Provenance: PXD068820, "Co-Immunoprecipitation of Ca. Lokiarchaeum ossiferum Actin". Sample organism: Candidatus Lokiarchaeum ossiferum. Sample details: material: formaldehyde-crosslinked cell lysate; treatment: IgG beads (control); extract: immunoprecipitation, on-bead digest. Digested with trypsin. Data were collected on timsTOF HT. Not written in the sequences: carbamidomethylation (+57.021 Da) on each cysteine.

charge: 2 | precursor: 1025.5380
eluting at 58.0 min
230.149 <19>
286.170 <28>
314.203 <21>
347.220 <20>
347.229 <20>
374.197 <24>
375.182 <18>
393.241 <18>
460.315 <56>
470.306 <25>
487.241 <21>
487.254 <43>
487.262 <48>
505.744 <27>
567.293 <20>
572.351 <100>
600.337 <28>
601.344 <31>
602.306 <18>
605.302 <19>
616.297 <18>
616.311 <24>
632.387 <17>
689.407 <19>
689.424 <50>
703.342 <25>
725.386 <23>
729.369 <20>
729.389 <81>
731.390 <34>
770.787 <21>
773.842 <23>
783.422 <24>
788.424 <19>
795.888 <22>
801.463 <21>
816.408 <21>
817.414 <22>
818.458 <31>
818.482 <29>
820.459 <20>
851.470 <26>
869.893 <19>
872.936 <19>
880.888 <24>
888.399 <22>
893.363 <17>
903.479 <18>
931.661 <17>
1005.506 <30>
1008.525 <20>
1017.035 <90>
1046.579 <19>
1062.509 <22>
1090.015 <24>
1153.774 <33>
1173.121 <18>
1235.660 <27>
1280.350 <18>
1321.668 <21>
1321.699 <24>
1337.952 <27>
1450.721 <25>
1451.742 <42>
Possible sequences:
  MLELLESSTDLEGTALVTK (0.99)
Elemental formula: C88H152N20O33S | Precursor mass error: +3.1 ppm | Cleavages seen: 11 of 18 | Source protein: Roadblock/LAMTOR2 domain-containing protein (NEF87_002744, A0ABY6HV72) | Position in protein: 20-38 | Precursor neutral mass: 2049.061 Da
What each peak is: 230.149 is y2-H2O+ | 347.229 is y3+ | 460.315 is y4+ | 487.262 is b4+ | 572.351 is a5+ | 600.337 is b5+ | 632.387 is y6+ | 689.424 is y7+ | 729.389 is b6+ | 788.424 is a7+ | 816.408 is b7+ | 818.458 is y8+ | 903.479 is y17++ | 1017.035 is parent-NH3++ | 1046.579 is y10+ | 1321.699 is y13+ | 1450.721 is y14+